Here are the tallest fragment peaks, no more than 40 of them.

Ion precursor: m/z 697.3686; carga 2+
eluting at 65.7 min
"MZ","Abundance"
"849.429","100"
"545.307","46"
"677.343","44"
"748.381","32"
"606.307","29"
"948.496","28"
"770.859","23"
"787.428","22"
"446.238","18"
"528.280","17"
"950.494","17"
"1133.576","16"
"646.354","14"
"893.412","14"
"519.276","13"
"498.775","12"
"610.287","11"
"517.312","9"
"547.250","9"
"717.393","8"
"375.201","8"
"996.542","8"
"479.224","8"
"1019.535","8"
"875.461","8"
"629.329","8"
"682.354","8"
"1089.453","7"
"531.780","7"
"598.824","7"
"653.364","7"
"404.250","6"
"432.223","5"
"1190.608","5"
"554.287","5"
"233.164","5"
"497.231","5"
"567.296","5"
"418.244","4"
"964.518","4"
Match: FLNAVTAASDSLGK (99%)
Theoretical neutral mass: 1392.7249 Da | Precursor error: -1.6 ppm | Residues the ladder does not order: F1-L2, S11-L12, G13-K14
Assigned peaks: 849.429 is y9, 545.307 is b5, 677.343 is y7, 748.381 is y8, 606.307 is y6, 948.496 is y10, 446.238 is b4, 528.280 is b5-NH3, 1133.576 is y12, 646.354 is b6, 519.276 is y5, 517.312 is a5, 717.393 is b7, 375.201 is b3, 1019.535 is y11, 875.461 is b9, 629.329 is b6-NH3, 404.250 is y4, 1190.608 is b12, 233.164 is a2, 567.296 is y12++, 418.244 is a4

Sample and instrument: Digest: trypsin. Recorded with CID fragmentation (instrument: LTQ Orbitrap Velos).